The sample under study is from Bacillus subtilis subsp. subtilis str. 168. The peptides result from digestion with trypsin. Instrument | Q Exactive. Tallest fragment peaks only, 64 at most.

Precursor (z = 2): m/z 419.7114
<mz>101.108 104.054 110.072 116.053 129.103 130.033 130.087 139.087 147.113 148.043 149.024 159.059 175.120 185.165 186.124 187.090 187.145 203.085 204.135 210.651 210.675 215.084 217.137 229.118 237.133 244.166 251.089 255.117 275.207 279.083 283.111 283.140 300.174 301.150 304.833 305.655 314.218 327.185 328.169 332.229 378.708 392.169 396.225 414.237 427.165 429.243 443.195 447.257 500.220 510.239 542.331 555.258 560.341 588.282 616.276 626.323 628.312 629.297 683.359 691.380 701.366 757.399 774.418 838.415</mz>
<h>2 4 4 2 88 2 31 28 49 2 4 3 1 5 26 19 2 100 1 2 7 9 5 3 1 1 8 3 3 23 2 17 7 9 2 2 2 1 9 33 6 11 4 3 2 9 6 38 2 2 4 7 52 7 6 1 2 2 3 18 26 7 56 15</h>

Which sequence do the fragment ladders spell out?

The uncharged mass of the precursor at m/z 419.7114 (2+) is 837.408 Da.

Take water plus a proton (19.018) as the start and read the y series from the C-terminus:
y1 147.113: +128.095 = K
y2 275.207: +128.094 = K
y3 332.229: +57.022 = G
y4 447.257: +115.028 = D
y5 560.341: +113.084 = L/I
y6 691.380: +131.039 = M
Last y ion to MH+: 147.04 = M(+15.99)

The b series is read from the N-terminus and starts from a proton (1.007):
b2 279.083: +278.076 = maybe D + Y, or M + M(+15.99); order not shown
b3 392.169: +113.086 = L/I

Assigned peptide M[Oxidation]MIDGKK, theoretical mass 837.409 Da. Telling L from I takes more than these masses.

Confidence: 98%
Identified fragments: y1-H2O at 129.103 | y5 at 560.341 | y1 at 147.113 | y4 at 447.257 | y3 at 332.229 | y1-NH3 at 130.087 | b2 at 279.083 | y6 at 691.380 | parent at 838.415 | b3 at 392.169 | b3-CH4SO at 328.169 | y4-H2O at 429.243 | int. DGK at 301.150 | b2-CH4SO at 215.084 | a2 at 251.089 | b4-CH4SO at 443.195 | y5-H2O at 542.331 | immonium M at 104.054 | y2 at 275.207 | int. IDGK at 414.237 | b5-CH4SO at 500.220 | b6-CH4SO at 628.312 | y3-H2O at 314.218 | immonium K at 101.108